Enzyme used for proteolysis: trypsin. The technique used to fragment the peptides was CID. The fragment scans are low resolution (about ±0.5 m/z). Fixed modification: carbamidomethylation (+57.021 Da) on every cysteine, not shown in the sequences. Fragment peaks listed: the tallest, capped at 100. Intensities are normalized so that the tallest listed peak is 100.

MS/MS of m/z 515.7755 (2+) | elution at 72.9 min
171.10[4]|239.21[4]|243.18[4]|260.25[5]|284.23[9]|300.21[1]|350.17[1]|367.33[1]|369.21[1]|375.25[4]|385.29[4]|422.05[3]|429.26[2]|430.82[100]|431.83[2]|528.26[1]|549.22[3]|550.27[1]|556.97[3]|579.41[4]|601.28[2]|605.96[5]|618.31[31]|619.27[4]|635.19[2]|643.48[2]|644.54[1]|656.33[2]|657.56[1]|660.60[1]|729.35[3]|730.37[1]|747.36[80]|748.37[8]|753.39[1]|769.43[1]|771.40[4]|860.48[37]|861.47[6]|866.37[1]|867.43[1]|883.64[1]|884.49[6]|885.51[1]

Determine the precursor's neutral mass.
Neutral mass: 1029.536 Da; formula: (m/z − 1.00728) × 2.

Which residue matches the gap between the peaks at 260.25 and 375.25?
Delta = 115.00; match: aspartate (D) (residue mass 115.03).

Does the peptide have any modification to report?
The answer is no.

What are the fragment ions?
  171.10 b2+
  260.25 y2+
  284.23 b3+
  375.25 y3+
  385.29 a4+
  430.82 y7++
  528.26 b5+
  601.28 y5-NH3+
  618.31 y5+
  619.27 y5+ 13C
  656.33 b6+
  729.35 y6-H2O+
  747.36 y6+
  748.37 y6+ 13C
  753.39 b7-H2O+
  771.40 b7+
  860.48 y7+
  861.47 y7+ 13C
  884.49 b8+
  885.51 b8+ 13C

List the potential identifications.
1) GLIEDQDLK (prob. 99%)

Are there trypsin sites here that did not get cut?
No, none.